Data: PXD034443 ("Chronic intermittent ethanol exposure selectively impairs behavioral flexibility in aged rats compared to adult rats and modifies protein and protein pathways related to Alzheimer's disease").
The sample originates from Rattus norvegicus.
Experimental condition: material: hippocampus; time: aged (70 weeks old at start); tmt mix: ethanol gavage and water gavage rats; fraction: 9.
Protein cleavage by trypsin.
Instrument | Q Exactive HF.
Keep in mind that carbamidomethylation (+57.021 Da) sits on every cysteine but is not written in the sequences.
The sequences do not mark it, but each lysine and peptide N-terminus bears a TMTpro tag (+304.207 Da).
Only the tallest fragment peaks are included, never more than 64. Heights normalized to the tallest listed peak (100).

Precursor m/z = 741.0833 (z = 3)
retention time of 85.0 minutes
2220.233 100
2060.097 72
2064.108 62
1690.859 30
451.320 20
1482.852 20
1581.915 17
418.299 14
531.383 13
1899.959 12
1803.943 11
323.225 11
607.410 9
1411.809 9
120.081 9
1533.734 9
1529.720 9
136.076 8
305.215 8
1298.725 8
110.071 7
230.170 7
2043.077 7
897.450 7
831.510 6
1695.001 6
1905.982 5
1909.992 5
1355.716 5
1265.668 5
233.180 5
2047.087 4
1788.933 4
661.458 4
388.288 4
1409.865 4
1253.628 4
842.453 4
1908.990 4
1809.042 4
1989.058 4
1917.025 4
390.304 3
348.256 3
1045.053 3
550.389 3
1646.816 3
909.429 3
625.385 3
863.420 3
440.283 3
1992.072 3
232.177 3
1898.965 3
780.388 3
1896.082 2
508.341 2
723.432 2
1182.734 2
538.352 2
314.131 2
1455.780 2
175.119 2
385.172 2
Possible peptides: {"LLPQAETFEQLSSK with a sodium ion in place of a proton (+21.982 Da); the site is not settled": "90%"}
Protein: Microtubule-actin cross-linking factor 1 (Macf1, D3ZHV2) | Protein's organism: Rattus norvegicus
Identified fragments: y(1) at 451.320, y(2) at 538.352, y(3) at 625.385, y(8) at 1265.668, y(12) at 1690.859, y(13) at 1803.943, b(1) at 418.299, b(2) at 531.383, b(9) at 1355.716, a(1) at 390.304, imm F at 120.081, cleaved tag at 305.215